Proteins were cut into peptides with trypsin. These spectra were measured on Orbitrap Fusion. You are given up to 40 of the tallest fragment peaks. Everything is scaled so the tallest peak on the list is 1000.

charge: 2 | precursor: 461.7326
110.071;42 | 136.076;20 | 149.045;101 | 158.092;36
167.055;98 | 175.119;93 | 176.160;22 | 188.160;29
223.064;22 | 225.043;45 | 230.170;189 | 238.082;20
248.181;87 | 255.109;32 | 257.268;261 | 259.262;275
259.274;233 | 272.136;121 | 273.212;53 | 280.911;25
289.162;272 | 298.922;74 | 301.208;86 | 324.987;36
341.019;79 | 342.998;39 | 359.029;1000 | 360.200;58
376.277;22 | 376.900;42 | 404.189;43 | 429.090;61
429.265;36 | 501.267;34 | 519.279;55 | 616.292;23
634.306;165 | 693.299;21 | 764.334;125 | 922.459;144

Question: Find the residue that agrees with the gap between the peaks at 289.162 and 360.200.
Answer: With a residue mass of 71.037, alanine (A) matches the gap of 71.038.

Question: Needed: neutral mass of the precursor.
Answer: The calculation (m/z − 1.00728) × 2 returns 921.451 Da.

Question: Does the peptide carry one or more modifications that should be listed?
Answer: Yes, the peptide bears a TMT 6/10/11-plex tag on the N-terminus and oxidation on M1.

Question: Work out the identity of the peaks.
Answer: y1+ at 175.119 | y3+ at 289.162 | y4+ at 360.200 | b4+ at 634.306 | y1-NH3+ at 158.092 | y3-NH3+ at 272.136 | b4-H2O+ at 616.292 | parent+ at 922.459 | whole tag at 230.170

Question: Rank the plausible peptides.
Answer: [+229.1629]-M[+15.9949]DAAGGR [95%]

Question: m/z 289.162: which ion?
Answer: The ion y3+ gives the peak at m/z 289.162; it corresponds to the last 3 residues (GGR), charge 1+.

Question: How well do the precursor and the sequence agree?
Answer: Calc. m/z 461.7343, error -3.7 ppm.

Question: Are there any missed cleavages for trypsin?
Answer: None present.